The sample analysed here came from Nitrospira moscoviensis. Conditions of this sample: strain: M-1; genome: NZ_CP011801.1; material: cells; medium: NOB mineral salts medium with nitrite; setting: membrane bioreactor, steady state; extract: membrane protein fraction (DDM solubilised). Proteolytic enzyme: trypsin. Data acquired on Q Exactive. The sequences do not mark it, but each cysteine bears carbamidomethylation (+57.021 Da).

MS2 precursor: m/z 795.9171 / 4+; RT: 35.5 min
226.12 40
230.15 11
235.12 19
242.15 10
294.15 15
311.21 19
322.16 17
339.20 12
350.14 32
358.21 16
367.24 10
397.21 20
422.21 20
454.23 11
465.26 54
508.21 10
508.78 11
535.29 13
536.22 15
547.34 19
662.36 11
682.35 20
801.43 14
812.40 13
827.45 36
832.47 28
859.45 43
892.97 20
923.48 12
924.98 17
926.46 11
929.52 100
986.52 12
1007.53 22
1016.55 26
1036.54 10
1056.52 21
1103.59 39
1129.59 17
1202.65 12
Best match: ALGPALDVADPFPHAYTLEVSSPGLDRPFK (0.90)
Elemental formula: C147H222N36O43 | Theoretical neutral mass: 3179.6291 Da | Share of listed intensity explained: 55% | Backbone bonds with an ion: 11 of 29 | Source protein: Ribosome maturation factor RimP (yhbC, A0A0K2GJ05) | Position in protein: 65-94 | Neutral mass: 3179.639 Da
Ion assignments: internal GPA at 226.12, internal PH at 235.12, b3 at 242.15, a4 at 311.21, b4 at 339.20, internal PALD at 397.21, y8++ at 465.26, y9++ at 508.78, y4 at 547.34, y5 at 662.36, y7 at 832.47, b10 at 923.48, y8 at 929.52, y18++ at 1007.53, y9 at 1016.55, y10 at 1103.59, y20++ at 1129.59, y11 at 1202.65